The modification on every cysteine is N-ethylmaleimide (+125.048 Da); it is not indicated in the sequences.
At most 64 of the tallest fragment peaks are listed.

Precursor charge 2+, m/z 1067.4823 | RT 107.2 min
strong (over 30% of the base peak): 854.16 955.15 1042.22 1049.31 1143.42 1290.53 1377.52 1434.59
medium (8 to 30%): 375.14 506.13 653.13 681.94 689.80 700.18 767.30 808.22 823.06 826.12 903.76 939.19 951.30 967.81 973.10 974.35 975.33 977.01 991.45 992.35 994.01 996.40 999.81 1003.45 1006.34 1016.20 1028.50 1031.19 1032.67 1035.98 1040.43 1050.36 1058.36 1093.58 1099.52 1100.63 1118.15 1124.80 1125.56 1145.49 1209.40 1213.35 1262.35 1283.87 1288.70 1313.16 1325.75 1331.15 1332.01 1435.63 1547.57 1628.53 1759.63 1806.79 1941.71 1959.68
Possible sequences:
1) VCDGSLGSFTSTSNFMSIR (99%)
Precursor error: -0.3 ppm
Share of listed intensity explained: 55%
Backbone bonds with an ion: 14 of 18
Protein: Scavenger receptor cysteine-rich domain-containing protein DMBT1 (Dmbt1, Q60997)
Taxon: Mus musculus
Identified fragments: y3 at 375.14 | y4 at 506.13 | y5 at 653.13 | b6 at 700.18 | y6 at 767.30 | b8-H2O at 826.12 | y7 at 854.16 | y17++ at 903.76 | y8 at 955.15 | b9 at 991.45 | b9 isotope at 992.35 | y9 at 1042.22 | precursor-H2O++ at 1058.36 | y10 at 1143.42 | b12-H2O at 1262.35 | y11 at 1290.53 | y12 at 1377.52 | y13 at 1434.59 | y13 isotope at 1435.63 | y14 at 1547.57 | b15 at 1628.53 | b16 at 1759.63 | y17 at 1806.79 | b18-H2O at 1941.71 | b18 at 1959.68

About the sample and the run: Cleavage enzyme: trypsin. Measured on Orbitrap Fusion Lumos (CID). The fragment scans are low resolution (about ±0.5 m/z).